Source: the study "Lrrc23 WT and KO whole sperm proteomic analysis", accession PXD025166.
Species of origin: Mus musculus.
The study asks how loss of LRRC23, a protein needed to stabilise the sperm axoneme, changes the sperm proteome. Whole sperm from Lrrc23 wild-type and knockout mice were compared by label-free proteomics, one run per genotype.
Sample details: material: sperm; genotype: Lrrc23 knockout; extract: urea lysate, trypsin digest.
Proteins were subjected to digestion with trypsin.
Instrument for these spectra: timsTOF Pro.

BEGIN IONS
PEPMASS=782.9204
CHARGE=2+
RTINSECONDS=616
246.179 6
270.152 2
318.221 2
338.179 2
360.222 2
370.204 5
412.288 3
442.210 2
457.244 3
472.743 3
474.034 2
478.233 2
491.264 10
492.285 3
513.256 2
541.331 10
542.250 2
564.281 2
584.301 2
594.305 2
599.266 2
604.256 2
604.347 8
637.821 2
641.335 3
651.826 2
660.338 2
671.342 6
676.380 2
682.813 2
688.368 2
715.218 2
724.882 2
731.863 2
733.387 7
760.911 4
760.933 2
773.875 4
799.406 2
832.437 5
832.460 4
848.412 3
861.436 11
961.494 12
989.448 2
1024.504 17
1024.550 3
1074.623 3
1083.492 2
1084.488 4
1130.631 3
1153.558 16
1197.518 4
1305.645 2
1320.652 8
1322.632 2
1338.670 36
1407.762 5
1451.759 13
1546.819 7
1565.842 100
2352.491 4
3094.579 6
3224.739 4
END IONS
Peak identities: 246.179 y(2)+, 360.222 y(3)+, 412.288 b(3)+, 472.743 b(7)-NH3++, 491.264 y(4)+, 541.331 b(4)+, 594.305 b(9)-H2O++, 604.347 y(5)+, 651.826 b(10)-NH3++, 660.338 b(10)++, 733.387 y(6)+, 832.460 b(6)+, 861.436 y(7)+, 961.494 b(7)+, 1024.504 y(8)+, 1153.558 y(9)+, 1320.652 y(10)-H2O+, 1338.670 y(10)+, 1451.759 y(11)+
Call: LLK[Carbamidomethyl]EYQELMNVK - 0.70
Measured neutral mass: 1563.826 Da